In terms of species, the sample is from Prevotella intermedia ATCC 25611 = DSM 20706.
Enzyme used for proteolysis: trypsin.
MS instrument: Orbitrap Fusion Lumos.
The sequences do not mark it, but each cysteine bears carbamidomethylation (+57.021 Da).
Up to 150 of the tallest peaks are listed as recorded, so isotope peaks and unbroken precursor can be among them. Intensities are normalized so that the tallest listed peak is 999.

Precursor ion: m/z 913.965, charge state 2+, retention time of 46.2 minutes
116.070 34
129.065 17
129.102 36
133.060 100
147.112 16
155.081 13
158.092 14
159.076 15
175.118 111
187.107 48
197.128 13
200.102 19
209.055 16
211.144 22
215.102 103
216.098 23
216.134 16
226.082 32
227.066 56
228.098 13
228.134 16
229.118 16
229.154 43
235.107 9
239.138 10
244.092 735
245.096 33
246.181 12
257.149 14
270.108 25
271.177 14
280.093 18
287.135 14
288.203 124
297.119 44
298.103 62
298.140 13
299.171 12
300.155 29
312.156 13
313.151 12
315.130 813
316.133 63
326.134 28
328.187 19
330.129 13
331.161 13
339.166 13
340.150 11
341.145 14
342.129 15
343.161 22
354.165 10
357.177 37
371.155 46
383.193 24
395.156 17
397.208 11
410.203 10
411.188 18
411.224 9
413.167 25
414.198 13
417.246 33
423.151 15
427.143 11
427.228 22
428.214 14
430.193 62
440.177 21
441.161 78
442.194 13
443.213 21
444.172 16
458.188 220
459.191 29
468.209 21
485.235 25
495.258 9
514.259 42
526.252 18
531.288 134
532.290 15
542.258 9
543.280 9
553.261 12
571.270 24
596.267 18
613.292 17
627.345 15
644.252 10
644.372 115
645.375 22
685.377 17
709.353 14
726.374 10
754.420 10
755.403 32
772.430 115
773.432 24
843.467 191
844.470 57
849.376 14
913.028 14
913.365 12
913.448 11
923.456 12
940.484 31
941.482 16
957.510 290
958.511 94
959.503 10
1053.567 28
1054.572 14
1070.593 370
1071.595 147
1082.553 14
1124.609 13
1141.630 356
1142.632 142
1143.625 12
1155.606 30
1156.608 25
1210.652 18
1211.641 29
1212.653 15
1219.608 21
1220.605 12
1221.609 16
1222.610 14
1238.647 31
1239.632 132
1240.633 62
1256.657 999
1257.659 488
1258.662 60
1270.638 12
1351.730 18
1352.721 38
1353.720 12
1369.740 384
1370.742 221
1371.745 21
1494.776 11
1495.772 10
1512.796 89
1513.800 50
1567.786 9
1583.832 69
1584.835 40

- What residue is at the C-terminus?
  Arginine, R.

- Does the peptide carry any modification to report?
  The answer is yes: methylation on E4.

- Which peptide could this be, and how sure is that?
  DQAE[Methyl]IDALNAQINELR
Confidence: 90%
Other candidates: none close

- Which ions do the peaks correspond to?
  158.092 y1-NH3; 175.118 y1; 187.107 internal-AE[Methyl]-CO; 200.102 internal-QA; 215.102 internal-AE[Methyl]; 216.098 a2; 226.082 b2-H2O; 227.066 b2-NH3; 228.134 internal-LN; 229.118 internal-ID; 229.154 internal-E[Methyl]I-CO; 239.138 internal-E[Methyl]I-H2O; 244.092 b2; 245.096 b2 M+1; 257.149 internal-E[Methyl]I; 271.177 y2-NH3; 287.135 a3; 288.203 y2; 297.119 b3-H2O; 298.103 b3-NH3; 299.171 internal-ALN; 300.155 internal-IDA; 315.130 b3; 316.133 b3 M+1; 328.187 internal-AE[Methyl]I; 339.166 internal-INE-H2O; 343.161 internal-QAE[Methyl]; 357.177 internal-INE; 414.198 internal-DALN; 417.246 y3; 427.228 internal-LNAQ; 430.193 a4; 440.177 b4-H2O; 441.161 b4-NH3; 443.213 internal-AE[Methyl]ID; 458.188 b4; 459.191 b4 M+1; 485.235 internal-QINE; 514.259 y4-NH3; 531.288 y4; 532.290 y4 M+1; 543.280 a5; 553.261 b5-H2O; 571.270 b5; 627.345 y5-NH3; 644.372 y5; 645.375 y5 M+1; 685.377 y12++; 754.420 y6-H2O; 755.403 y6-NH3; 772.430 y6; 773.432 y6 M+1; 843.467 y7; 844.470 y7 M+1; 940.484 y8-NH3; 941.482 y8-NH3 M+1; 957.510 y8; 958.511 y8 M+1; 1053.567 y9-NH3; 1054.572 y9-NH3 M+1; 1070.593 y9; 1071.595 y9 M+1; 1124.609 y10-NH3; 1141.630 y10; 1142.632 y10 M+1; 1143.625 y10 M+2; 1238.647 y11-H2O; 1239.632 y11-NH3; 1240.633 y11-NH3 M+1; 1256.657 y11; 1257.659 y11 M+1; 1258.662 y11 M+2; 1351.730 y12-H2O; 1352.721 y12-NH3; 1353.720 y12-NH3 M+1; 1369.740 y12; 1370.742 y12 M+1; 1371.745 y12 M+2; 1494.776 y13-H2O; 1495.772 y13-H2O M+1; 1512.796 y13; 1513.800 y13 M+1; 1583.832 y14; 1584.835 y14 M+1

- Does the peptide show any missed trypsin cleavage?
  No site was missed.

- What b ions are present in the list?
  b2, b3, b4 and b5.